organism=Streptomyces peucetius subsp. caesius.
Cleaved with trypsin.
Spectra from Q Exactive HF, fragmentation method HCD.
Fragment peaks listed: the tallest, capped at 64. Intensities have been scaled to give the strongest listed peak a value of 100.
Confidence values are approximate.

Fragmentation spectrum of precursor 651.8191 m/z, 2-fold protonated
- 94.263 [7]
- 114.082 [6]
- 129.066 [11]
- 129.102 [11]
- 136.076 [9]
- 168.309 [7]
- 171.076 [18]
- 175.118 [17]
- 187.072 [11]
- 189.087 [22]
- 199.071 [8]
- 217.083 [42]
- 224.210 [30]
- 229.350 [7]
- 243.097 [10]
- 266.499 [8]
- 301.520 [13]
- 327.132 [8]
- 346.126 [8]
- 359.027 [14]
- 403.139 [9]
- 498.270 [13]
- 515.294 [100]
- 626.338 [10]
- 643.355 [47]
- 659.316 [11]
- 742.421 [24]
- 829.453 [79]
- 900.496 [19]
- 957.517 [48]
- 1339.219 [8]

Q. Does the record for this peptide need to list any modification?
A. No, nothing to report.

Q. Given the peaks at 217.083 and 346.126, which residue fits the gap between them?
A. The spacing of 129.043 matches glutamate (E), whose residue mass is 129.043.

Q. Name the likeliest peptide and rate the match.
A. TDEGASVQPGSVR, high

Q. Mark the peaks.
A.
  129.066 int GA
  175.118 y1
  187.072 int EG
  189.087 a2
  199.071 b2-18
  217.083 b2
  346.126 b3
  498.270 y5-17
  515.294 y5
  643.355 y6
  742.421 y7
  829.453 y8
  900.496 y9
  957.517 y10

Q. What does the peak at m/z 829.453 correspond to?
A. At m/z 829.453: y8, corresponding to the last 8 residues (SVQPGSVR), charge 1+.